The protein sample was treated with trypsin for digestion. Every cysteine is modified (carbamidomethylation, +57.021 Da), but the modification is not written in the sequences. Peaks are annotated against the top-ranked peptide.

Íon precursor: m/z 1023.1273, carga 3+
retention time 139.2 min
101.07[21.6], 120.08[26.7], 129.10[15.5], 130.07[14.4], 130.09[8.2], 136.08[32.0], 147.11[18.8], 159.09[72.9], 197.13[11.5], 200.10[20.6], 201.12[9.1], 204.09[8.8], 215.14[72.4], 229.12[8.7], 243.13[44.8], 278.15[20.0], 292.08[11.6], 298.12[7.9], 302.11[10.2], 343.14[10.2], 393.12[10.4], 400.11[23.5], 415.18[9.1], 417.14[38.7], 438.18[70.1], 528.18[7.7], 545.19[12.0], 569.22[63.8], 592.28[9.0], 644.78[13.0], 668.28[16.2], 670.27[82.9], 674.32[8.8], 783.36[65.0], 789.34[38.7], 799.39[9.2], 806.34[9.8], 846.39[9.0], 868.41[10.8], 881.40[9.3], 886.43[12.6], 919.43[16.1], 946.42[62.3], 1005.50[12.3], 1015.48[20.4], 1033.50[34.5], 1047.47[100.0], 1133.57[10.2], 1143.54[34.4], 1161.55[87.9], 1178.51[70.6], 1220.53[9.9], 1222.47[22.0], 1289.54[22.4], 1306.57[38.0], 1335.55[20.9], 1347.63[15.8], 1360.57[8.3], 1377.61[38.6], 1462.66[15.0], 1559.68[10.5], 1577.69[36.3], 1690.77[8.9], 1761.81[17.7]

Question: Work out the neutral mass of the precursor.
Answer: Neutral mass: 3066.360 Da; formula: (m/z − 1.00728) × 3.

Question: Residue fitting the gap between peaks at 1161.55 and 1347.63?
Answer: A gap of 186.08 fits tryptophan (W), residue mass 186.08.

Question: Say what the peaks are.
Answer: y1 +K = 147.11; y2 +M = 278.15; y3 +C = 438.18; y4 +M = 569.22; y5 +T = 670.27; y6 +L = 783.36; y7 +Y = 946.42; y8 +T = 1047.47; y9 +M = 1178.51; y10 +Q = 1306.57; y11 +A = 1377.61; b2 +EI = 243.13; b7 = 799.39; b8 +S = 886.43; b9 +F = 1033.50; b10 +Q = 1161.55; b11 +W = 1347.63; b11(2+) = 674.32; b12 +D = 1462.66; b13 +D = 1577.69; b13(2+) = 789.34; b14 +L = 1690.77; b15 +A = 1761.81; b15(2+) = 881.40; y1-18 = 129.10; y1-17 = 130.09; y10-17 = 1289.54; y10-18(2+) = 644.78; y11-17 = 1360.57; b8-18 = 868.41; b9-18 = 1015.48; b10-18 = 1143.54; b13-18 = 1559.68; a2 = 215.14; a9 = 1005.50; int. AQ = 200.10; int. DL-28 = 201.12; int. DL = 229.12; int. MC = 292.08; int. TMC = 393.12; int. DDLA = 415.18; int. WDD = 417.14; int. QWDD = 545.19; immonium Q = 101.07; immonium F = 120.08; immonium Y = 136.08; immonium W = 159.09

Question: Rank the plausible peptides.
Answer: {"EILGDRDSFQWDDLAQMTYLTMCMK": "99%"}

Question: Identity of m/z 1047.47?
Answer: mz=1047.47; ion=y8; description=the last 8 residues (TYLTMCMK), charge 1+

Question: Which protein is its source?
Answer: Cytochrome P450 4B1 (Cyp4b1, Q64462), residues 347 to 371.